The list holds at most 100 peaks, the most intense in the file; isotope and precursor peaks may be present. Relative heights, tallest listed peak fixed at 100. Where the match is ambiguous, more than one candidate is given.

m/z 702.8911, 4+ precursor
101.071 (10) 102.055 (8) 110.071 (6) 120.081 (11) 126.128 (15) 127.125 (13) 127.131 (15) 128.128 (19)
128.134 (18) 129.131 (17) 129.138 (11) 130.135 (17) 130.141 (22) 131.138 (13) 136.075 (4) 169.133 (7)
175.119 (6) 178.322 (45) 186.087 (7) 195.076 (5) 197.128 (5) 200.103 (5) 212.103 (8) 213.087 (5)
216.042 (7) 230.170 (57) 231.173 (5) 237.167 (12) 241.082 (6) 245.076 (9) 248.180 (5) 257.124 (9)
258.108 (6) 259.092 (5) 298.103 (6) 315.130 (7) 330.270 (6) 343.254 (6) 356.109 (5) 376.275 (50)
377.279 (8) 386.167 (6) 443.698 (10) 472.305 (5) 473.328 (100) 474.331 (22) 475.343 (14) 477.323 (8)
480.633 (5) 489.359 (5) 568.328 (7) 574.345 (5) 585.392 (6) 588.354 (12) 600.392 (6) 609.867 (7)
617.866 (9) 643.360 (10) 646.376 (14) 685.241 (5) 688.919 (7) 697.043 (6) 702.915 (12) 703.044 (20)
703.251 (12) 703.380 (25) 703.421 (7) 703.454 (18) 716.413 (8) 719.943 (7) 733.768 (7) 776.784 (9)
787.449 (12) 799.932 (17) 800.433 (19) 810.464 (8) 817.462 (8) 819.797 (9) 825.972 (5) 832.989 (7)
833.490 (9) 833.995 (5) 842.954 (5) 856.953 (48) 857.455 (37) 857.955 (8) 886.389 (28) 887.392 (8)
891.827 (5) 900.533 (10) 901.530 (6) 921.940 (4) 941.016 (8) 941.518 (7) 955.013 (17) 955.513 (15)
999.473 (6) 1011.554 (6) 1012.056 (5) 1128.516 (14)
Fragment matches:
m/z 101.07: immonium Q
m/z 102.06: immonium E
m/z 126.13: tag reporter
m/z 127.13: tag reporter
m/z 127.13: tag reporter
m/z 128.13: tag reporter
m/z 128.13: tag reporter
m/z 129.13: tag reporter
m/z 129.14: tag reporter
m/z 130.14: tag reporter
m/z 130.14: tag reporter
m/z 131.14: tag reporter
m/z 136.08: immonium Y
m/z 216.04: immonium Y(ph)
m/z 230.17: whole tag
m/z 231.17: whole tag+i
m/z 237.17: y2^2
m/z 315.13: int AQD
m/z 343.25: b1
m/z 376.28: y1
m/z 377.28: y1+i
m/z 473.33: y2
m/z 474.33: y2+i
m/z 585.39: int LK(+229.16)N
m/z 588.35: y3
m/z 600.39: int ELK(+229.16)
m/z 643.36: b5
m/z 716.41: y4
m/z 787.45: y5
m/z 799.93: b10^2
m/z 800.43: b10^2+i
m/z 856.95: b11^2
m/z 857.46: b11^2+i
m/z 857.96: b11^2+2i
m/z 886.39: b6
m/z 887.39: b6+i
m/z 900.53: y6
m/z 901.53: y6+i
m/z 955.01: b13^2
m/z 955.51: b13^2+i
m/z 999.47: b7
m/z 1011.55: b14^2
m/z 1012.06: b14^2+i
m/z 1128.52: b8
Peptide matches:
#1 (+229.16)-IGGGEY(+79.97)IELK(+229.16)NPVIAQDPK(+229.16), confident
Chemical formula: C116[13C]12H210N26[15N]3O38P; Calculated mass: 2807.5443 Da; Intensity explained: 61%; Cleavages seen: 13 of 18; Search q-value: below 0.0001; Source protein: Titin (Ttn, A2ASS6); Protein positions: 16348-16366; Taxon: Mus musculus; Residues whose order the peaks leave open: G2-E5, L9-K10, P12-V13

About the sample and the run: Species: Mus musculus. Experimental condition: strain: C57BL/6J; material: quadriceps muscle; extract: TiO2 phosphopeptide enrichment (acetyl-lysine flow-through); sex: female; mixed groups: young, aged, aged + Corylin, pooled reference. Digestion enzyme: trypsin. The peptides were measured on Orbitrap Fusion Lumos.